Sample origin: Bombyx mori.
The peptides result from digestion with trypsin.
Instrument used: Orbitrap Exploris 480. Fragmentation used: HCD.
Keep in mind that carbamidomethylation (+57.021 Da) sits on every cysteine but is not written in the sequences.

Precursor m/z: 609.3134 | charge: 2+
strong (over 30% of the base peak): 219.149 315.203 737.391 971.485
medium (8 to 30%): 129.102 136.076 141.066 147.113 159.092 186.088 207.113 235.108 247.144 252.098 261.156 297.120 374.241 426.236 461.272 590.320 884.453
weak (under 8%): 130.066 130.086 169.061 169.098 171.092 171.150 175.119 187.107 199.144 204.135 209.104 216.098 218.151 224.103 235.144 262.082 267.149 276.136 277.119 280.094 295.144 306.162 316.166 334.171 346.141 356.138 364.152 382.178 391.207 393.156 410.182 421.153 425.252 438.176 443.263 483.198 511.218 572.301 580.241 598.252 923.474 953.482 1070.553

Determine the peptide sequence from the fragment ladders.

Precursor (2+) at m/z 609.3134: neutral mass 1216.612 Da.

y series, C-terminal residue first, counted from water plus a proton (19.018):
y1 147.113: +128.095 = K
y2 204.135: +57.022 = G
y3 261.156: +57.021 = G
y4 374.241: +113.085 = L/I
y5 461.272: +87.031 = S
y6 590.320: +129.048 = E
y7 737.391: +147.071 = F
y8 884.453: +147.062 = F
y9 971.485: +87.032 = S
y10 1070.553: +99.068 = V
Step from the final y ion to the whole peptide (MH+): 147.07 = F

Spectrum assigned to FVSFFESLGGK (calc. 1216.613 Da). The steps do not tell L from I, so the letters chosen there are not shown by the ladders.

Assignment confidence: 99%
Matched peaks: [(129.102, "y(1)-H2O+"), (130.086, "y(1)-NH3+"), (147.113, "y(1)+"), (187.107, "y(2)-NH3+"), (204.135, "y(2)+"), (207.113, "SF-CO internal"), (219.149, "a(2)+"), (235.108, "SF internal"), (247.144, "b(2)+"), (261.156, "y(3)+"), (267.149, "FF-CO internal"), (277.119, "FE internal"), (295.144, "FF internal"), (316.166, "b(3)-H2O+"), (346.141, "FES-H2O internal"), (364.152, "FES internal"), (374.241, "y(4)+"), (382.178, "SFF internal"), (443.263, "y(5)-H2O+"), (461.272, "y(5)+"), (511.218, "SFFE internal"), (572.301, "y(6)-H2O+"), (590.320, "y(6)+"), (737.391, "y(7)+"), (884.453, "y(8)+"), (953.482, "y(9)-H2O+"), (971.485, "y(9)+"), (1070.553, "y(10)+")]